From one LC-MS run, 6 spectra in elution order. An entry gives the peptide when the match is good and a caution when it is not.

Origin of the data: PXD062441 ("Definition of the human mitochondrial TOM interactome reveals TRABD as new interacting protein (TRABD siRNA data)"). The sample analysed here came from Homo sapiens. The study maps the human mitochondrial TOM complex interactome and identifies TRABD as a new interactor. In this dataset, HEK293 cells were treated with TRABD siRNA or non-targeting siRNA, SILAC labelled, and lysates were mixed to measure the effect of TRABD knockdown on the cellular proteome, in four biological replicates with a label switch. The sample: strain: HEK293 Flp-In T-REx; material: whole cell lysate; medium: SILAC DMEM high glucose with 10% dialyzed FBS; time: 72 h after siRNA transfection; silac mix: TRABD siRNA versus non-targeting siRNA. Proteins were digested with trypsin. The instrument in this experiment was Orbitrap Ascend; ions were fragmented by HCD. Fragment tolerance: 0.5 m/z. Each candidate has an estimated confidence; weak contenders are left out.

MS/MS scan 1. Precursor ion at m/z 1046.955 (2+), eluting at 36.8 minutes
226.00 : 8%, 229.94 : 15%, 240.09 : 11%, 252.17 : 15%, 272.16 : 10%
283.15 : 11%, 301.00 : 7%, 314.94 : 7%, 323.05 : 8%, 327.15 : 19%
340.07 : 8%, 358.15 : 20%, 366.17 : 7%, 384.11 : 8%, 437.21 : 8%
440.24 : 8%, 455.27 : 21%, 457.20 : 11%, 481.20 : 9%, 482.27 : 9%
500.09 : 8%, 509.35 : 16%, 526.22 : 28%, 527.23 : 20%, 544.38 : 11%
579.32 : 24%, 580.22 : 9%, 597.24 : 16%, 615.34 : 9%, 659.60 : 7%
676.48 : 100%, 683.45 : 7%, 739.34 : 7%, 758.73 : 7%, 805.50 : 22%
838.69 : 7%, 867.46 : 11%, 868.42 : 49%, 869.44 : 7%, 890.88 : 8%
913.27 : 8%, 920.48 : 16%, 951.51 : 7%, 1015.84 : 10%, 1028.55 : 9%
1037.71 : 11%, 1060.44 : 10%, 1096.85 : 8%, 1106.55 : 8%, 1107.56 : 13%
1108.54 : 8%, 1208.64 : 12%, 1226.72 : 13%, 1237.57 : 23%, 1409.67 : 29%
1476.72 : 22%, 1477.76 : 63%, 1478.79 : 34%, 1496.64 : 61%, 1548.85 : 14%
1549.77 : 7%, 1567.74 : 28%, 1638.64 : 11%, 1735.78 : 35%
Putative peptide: (cam)-GDQPAASGDSDDDEPPPLPR [leaning] or GD(cam)QPAASGDSDDDEPPPLPR [doubtful]
Peak labels (top candidate):
676.48  y6
1496.64  y14
868.42  y17++
1735.78  y17
1409.67  y13
1567.74  y15
526.22  b5
579.32  y5
1237.57  y11
805.50  y7
455.27  b4
358.15  b3
509.35  b5-NH3
920.48  y8
597.24  b6
229.94  b2
1638.64  y16
272.16  y2
482.27  y4
340.07  b3-H2O
437.21  b4-H2O

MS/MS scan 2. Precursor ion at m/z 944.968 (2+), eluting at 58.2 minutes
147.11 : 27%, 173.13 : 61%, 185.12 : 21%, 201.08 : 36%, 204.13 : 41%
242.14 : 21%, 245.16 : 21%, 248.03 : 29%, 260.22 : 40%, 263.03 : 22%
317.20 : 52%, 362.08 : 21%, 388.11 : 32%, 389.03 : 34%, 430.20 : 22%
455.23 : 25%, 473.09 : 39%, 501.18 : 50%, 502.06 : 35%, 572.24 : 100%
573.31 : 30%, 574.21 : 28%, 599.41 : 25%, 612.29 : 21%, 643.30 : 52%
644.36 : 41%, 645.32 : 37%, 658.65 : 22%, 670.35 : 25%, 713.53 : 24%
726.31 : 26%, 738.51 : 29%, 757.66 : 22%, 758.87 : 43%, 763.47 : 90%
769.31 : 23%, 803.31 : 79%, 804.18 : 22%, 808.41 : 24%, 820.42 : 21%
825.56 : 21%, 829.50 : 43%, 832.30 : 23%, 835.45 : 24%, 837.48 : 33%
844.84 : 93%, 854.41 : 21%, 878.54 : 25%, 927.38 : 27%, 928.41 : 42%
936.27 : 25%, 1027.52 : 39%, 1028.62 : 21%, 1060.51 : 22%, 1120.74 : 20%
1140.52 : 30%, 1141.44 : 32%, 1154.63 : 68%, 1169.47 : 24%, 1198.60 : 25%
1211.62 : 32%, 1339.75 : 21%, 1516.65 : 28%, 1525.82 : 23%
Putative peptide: no reliable match

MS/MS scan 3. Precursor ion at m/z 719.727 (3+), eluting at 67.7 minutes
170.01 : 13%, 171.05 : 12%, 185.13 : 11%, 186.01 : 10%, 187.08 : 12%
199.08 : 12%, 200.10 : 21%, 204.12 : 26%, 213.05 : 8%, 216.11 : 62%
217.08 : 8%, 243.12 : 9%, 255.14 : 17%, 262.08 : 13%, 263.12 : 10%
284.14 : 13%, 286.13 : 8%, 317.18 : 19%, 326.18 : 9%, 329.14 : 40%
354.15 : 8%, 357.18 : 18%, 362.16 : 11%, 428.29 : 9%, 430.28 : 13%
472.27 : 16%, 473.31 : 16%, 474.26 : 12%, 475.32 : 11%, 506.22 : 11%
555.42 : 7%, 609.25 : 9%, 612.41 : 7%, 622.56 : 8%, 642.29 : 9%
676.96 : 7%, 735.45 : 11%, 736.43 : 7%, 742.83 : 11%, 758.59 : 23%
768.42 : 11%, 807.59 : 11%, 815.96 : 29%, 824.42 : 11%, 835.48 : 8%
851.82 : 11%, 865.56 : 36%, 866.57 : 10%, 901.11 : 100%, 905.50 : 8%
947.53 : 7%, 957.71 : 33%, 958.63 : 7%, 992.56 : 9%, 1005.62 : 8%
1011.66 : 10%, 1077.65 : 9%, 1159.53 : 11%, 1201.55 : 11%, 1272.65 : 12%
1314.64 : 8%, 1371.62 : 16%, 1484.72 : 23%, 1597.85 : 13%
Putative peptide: (cam)-WLAVDYENVRPDIVLLGK [fairly confident]
Peak labels:
901.11  y16++
216.11  a1
329.14  a2
865.56  y15++
957.71  y17++
815.96  y14++
204.12  y2
758.59  y13++ or b12++
317.18  y3
357.18  b2
430.28  y4
187.08  y2-NH3
506.22  y13+++ or y9++
428.29  b3
642.29  b5 or y6
555.42  y10++
612.41  y11++
676.96  y12++

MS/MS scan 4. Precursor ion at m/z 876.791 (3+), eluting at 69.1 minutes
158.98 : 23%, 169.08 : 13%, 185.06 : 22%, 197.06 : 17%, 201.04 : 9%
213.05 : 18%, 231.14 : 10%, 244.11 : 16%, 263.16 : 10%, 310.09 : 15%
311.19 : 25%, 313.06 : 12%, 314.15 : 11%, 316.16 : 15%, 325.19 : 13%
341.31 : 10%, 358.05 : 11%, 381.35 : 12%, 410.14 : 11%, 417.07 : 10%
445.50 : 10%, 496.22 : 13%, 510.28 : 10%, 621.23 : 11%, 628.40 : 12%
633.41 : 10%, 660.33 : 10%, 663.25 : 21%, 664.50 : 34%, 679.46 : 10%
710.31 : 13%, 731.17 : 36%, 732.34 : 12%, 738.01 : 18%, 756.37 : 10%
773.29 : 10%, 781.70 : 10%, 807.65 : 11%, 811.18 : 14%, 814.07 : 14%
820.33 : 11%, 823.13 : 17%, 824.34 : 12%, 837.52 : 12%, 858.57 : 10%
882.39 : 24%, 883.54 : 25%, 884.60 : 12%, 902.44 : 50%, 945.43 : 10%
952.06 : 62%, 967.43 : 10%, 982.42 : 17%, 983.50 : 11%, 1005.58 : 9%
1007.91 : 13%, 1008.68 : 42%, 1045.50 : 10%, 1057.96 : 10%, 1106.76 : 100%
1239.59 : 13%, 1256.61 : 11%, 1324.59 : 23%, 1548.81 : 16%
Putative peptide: GEETPVIVGSALC(cam)ALEGR(+10)DPELGLK(+8) [fairly confident]
Peak labels:
1106.76  y21++
952.06  y18++
902.44  y17++
1008.68  y19++
664.50  y6
882.39  b9
158.98  a2
316.16  b3
814.07  b16++
325.19  y3
169.08  b2-H2O
496.22  b5-H2O
417.07  b4
945.43  y8
1057.96  y20++

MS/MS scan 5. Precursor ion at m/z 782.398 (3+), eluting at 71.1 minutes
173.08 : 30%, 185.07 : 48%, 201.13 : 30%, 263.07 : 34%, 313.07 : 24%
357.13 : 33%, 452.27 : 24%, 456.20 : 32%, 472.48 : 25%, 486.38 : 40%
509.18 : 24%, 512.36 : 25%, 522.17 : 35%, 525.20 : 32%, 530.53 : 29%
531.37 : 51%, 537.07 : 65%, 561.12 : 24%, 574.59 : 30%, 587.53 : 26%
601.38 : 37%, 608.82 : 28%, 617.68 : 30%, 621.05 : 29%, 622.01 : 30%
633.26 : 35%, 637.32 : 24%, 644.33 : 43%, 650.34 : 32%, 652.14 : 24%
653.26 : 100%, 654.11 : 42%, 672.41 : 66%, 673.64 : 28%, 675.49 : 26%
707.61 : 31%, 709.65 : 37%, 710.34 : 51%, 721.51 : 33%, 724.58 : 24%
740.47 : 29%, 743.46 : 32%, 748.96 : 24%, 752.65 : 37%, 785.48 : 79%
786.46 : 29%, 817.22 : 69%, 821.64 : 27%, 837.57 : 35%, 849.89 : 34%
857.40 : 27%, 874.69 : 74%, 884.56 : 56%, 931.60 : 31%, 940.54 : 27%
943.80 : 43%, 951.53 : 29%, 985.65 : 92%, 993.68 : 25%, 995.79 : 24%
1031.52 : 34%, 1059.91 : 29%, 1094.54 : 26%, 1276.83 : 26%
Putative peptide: (cam)-VQDDEVGDGTTSVTVLAAELLR [leaning]
Peak labels:
985.65  y9
785.48  y7
672.41  y6
884.56  y8
644.33  b5
601.38  y5
837.57  b16++
743.46  b6
786.46  y7 isotope
530.53  y4
512.36  y4-H2O
637.32  y12++

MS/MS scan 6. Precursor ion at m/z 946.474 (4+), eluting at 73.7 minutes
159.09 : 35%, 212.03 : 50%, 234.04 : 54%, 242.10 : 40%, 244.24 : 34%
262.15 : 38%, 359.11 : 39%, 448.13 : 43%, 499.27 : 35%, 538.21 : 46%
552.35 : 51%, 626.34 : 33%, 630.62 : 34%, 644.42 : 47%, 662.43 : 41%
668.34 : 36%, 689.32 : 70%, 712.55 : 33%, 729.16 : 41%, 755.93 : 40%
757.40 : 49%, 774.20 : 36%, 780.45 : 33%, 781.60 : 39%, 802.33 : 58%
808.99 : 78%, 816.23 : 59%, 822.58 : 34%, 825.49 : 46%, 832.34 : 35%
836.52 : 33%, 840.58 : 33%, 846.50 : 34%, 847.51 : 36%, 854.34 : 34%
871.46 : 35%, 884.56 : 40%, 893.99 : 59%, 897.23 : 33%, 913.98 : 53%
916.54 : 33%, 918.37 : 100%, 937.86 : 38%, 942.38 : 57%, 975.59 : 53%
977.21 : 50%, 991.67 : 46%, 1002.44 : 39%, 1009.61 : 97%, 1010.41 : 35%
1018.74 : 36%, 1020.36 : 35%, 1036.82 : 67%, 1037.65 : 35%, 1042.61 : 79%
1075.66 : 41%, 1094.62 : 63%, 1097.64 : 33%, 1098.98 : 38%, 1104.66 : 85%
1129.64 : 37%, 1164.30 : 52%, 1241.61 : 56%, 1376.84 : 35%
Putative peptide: IPNFWVTTFVNH(cam)PQVSALLGEEDEEALHYLTR [doubtful] or (cam)-IPNFWVTTFVNHPQVSALLGEEDEEALHYLTR [doubtful]
Peak labels (top candidate):
689.32  y5
802.33  y6
552.35  y4
1002.44  y8
159.09  imm W